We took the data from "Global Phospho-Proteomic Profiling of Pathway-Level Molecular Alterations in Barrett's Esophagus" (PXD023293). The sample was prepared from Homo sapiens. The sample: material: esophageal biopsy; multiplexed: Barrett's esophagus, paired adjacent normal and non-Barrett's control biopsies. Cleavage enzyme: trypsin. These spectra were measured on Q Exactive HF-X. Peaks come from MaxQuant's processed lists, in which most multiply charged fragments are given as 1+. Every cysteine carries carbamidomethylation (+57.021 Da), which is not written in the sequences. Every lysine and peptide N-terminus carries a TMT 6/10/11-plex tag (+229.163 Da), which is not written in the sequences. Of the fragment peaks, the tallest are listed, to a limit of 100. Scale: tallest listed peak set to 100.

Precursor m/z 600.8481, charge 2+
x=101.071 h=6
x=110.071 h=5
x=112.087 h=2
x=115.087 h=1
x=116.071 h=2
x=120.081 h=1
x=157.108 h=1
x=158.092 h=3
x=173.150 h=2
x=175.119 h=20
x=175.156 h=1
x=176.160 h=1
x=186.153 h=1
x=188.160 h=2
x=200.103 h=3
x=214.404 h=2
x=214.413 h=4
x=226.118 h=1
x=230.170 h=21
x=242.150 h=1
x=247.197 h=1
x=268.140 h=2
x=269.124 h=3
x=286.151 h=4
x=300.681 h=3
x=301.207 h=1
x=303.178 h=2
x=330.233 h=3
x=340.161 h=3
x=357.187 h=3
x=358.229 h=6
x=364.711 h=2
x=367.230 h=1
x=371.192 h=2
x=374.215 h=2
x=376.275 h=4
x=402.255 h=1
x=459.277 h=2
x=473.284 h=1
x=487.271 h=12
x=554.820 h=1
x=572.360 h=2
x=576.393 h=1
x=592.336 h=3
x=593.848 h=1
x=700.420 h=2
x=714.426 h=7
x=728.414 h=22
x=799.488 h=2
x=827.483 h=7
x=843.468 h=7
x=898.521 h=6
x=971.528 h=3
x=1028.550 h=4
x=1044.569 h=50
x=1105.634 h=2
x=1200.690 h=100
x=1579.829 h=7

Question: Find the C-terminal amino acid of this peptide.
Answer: Arginine (R)

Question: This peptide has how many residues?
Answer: 8 residues.

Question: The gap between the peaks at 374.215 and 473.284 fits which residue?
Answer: The step is 99.069; valine (V) has residue mass 99.068 and matches it.

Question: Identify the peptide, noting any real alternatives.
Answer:
1) QELQVAQR (0.99)

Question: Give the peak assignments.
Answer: 101.071: Q immonium, 112.087: R-NH3 immonium, 157.108: y1-H2O, 158.092: y1-NH3, 175.119: y1, 230.170: tag ion, 286.151: y2-NH3, 303.178: y2, 330.233: a1, 357.187: y3-NH3, 358.229: b1, 371.192: internal ELQ, 374.215: y3, 459.277: a2, 473.284: y4, 487.271: b2, 572.360: a3, 592.336: p-NH3++, 700.420: a4, 714.426: y6, 728.414: b4, 799.488: a5, 827.483: b5, 843.468: y7, 898.521: b6, 1200.690: p

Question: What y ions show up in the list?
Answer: y1, y2, y3, y4, y6 and y7.

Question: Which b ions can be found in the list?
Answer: b1, b2, b4, b5 and b6.

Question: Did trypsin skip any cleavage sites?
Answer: No site was missed.